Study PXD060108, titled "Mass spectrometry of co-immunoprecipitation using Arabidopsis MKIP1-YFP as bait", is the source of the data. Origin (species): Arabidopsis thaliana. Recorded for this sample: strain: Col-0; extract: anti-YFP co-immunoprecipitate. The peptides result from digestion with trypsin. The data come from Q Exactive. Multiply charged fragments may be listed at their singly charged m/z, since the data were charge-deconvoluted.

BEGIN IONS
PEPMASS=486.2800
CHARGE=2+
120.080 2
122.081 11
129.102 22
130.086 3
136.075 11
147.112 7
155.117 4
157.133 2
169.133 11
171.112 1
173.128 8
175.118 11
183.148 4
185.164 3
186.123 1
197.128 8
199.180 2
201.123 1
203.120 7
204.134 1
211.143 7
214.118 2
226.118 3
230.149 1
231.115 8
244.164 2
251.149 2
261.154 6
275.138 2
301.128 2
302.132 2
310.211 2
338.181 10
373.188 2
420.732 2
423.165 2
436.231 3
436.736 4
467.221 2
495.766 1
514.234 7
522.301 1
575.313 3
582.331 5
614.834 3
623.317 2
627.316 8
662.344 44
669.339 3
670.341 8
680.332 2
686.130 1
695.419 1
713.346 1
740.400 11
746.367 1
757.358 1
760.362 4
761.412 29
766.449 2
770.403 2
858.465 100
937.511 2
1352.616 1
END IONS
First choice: LPVSNSLNK
Estimated probability: 99%
Alternatives: none
Modified residues: none; Formula: C42H74N12O14; Monoisotopic mass: 970.5447 Da; Error: +0.7 ppm; Cleavages seen: 6 of 8; Observed mass: 970.545 Da
Labelled peaks: 129.10 y1-H2O, 130.09 y1-NH3, 147.11 y1, 169.13 PV-CO internal, 173.13 SL-CO internal, 183.15 a2, 197.13 PV internal, 201.12 SL internal, 211.14 b2, 261.15 y2, 310.21 b3, 420.73 y8-H2O 2+, 575.31 y5, 662.34 y6, 761.41 y7, 858.47 y8